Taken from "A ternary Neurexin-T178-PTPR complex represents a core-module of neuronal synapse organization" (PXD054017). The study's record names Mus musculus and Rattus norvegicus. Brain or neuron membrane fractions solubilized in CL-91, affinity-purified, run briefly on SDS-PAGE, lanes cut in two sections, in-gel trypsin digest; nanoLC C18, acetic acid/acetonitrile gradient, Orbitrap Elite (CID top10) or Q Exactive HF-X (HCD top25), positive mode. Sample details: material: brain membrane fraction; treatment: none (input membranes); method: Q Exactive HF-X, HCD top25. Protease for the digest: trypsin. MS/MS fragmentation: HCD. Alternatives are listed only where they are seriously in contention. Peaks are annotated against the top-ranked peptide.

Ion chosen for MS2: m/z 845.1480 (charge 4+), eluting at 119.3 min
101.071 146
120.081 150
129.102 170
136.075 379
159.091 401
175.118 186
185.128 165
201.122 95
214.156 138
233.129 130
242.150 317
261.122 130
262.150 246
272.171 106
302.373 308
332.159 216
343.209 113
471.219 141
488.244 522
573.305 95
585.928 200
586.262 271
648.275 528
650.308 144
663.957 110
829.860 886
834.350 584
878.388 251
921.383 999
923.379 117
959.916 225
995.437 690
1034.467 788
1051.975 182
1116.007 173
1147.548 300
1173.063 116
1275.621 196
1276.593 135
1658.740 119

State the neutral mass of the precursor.
Neutral mass: 3376.563 Da; formula: (m/z − 1.00728) × 4.

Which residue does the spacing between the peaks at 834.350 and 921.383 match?
The spacing comes out at 87.033. That corresponds to serine (S), residue mass 87.032.

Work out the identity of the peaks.
imm(Q) 101.071 | imm(Y) 136.075 | imm(W) 159.091 | y1 175.118 | internal-AI 185.128 | internal-IS 201.122 | internal-IQ-28 214.156 | internal-PY-28 233.129 | internal-IQ 242.150 | internal-PY 261.122 | y2 262.150 | internal-PYA 332.159 | y4-17 471.219 | y4 488.244 | internal-PYAIQ 573.305 | b15^3 585.928 | b15^3 M+1 586.262 | y5 648.275 | b11^2 650.308 | b17^3 663.957 | b14^2 829.860 | y6 834.350 | b15^2 878.388 | y7 921.383 | b16^2 959.916 | b17^2 995.437 | y8 1034.467 | b18^2 1051.975 | b19^2 1116.007 | y9 1147.548 | y10 1275.621

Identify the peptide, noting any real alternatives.
NKDDRQNTDIVDEDPYAIQIISWC[Carbamidomethyl]PESR
Estimated probability: 99%

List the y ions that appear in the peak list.
y1, y2, y4, y5, y6, y7, y8, y9 and y10.

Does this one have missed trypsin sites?
2, after K2 and R5.

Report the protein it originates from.
Syntaxin-binding protein 5 (Stxbp5, Q8K400, Mus musculus), residues 488 to 515; the same sequence is also encoded elsewhere (other genes: 1).

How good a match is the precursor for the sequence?
Expected m/z 845.1480; deviation 0.0 ppm.